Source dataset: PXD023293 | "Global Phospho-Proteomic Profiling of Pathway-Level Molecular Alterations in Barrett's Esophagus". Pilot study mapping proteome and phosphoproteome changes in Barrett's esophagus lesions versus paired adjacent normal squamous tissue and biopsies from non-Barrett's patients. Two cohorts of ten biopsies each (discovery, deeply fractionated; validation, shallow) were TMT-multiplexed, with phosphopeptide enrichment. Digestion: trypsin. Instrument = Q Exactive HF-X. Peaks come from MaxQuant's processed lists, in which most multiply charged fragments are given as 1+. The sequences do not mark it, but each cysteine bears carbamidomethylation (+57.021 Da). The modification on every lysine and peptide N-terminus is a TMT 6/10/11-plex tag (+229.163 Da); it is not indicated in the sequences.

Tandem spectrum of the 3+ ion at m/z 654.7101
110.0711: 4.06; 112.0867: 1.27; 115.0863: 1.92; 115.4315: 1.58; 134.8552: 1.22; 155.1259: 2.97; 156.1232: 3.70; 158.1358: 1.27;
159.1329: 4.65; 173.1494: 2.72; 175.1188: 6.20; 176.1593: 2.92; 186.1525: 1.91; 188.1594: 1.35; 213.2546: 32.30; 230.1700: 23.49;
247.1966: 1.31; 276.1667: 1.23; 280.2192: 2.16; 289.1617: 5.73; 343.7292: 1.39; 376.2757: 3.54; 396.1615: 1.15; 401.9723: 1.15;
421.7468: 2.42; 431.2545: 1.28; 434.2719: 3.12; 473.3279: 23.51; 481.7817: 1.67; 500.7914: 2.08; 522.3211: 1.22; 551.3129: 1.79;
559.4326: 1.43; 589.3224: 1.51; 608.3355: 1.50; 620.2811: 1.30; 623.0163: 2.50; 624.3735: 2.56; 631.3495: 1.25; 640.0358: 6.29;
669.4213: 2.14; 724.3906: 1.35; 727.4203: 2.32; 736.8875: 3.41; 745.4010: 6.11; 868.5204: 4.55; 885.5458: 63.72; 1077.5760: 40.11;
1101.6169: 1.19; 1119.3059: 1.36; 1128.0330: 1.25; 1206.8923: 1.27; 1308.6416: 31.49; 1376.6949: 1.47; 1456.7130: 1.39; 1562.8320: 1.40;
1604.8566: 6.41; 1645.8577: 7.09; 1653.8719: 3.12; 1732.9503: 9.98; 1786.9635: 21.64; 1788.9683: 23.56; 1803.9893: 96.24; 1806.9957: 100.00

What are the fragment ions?
376.2757 -> y1, 473.3279 -> y2, 343.7292 -> y4 2+, 885.5458 -> y6, 500.7914 -> y7 2+, 1101.6169 -> y8, 551.3129 -> y8 2+, 608.3355 -> y9 2+, 431.2545 -> b3 2+, 481.7817 -> b4 2+, 1077.5760 -> b5, 745.4010 -> b9 2+, 669.4213 -> y4-NH3, 868.5204 -> y6-NH3, 736.8875 -> b9-NH3 2+, 559.4326 -> a1, 112.0867 -> imm. R-NH3, 230.1700 -> whole tag

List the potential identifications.
KCNTDQAGRPK
Certainty: 99%